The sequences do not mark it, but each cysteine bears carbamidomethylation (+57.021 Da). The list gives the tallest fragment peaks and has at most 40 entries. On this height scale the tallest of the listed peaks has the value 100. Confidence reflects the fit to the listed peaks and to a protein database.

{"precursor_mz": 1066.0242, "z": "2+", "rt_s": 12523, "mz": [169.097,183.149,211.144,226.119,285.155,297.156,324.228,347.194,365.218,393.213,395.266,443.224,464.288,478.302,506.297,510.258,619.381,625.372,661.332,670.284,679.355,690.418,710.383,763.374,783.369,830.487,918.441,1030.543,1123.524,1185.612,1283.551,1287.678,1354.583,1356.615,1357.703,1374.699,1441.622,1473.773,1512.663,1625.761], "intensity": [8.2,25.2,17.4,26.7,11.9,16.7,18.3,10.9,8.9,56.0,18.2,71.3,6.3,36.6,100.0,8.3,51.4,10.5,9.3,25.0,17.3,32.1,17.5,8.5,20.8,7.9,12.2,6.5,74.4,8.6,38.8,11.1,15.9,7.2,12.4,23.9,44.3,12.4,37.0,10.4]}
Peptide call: (pyro)-QALPLLASACPGWICYAEK
Confidence: secure
Alternative assignments: none in contention
Calculated mass: 2130.0278 Da; Precursor error: +2.8 ppm; Protein: Cytosolic iron-sulfur assembly component 3 (CIAO3, Q9H6Q4); Species: Homo sapiens; Neutral mass: 2130.034 Da
Peak assignments: 506.297 -> b(5) | 1123.524 -> y(9) | 393.213 -> b(4) | 619.381 -> b(6) | 1441.622 -> y(12) | 1283.551 -> y(10) | 1512.663 -> y(13) | 478.302 -> a(5) | 690.418 -> b(7) | 183.149 -> int. LP-28 | 670.284 -> y(5) | 783.369 -> y(6) | 324.228 -> int. LPL | 395.266 -> int. ALPL | 211.144 -> int. LP | 1354.583 -> y(11) | 918.441 -> y(16)^2 | 347.194 -> y(3) | 365.218 -> a(4) | 510.258 -> y(4)

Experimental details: Origin (species): Homo sapiens. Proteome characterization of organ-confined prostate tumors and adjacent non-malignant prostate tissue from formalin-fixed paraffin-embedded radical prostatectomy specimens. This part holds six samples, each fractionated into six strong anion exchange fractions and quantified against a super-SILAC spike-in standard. Sample details: material: prostate tissue, FFPE radical prostatectomy; extract: whole cell protein extract, FASP digest; method: super-SILAC spike-in, SAX fractionation, Q Exactive. Enzyme used for proteolysis: trypsin. MS/MS fragmentation: HCD.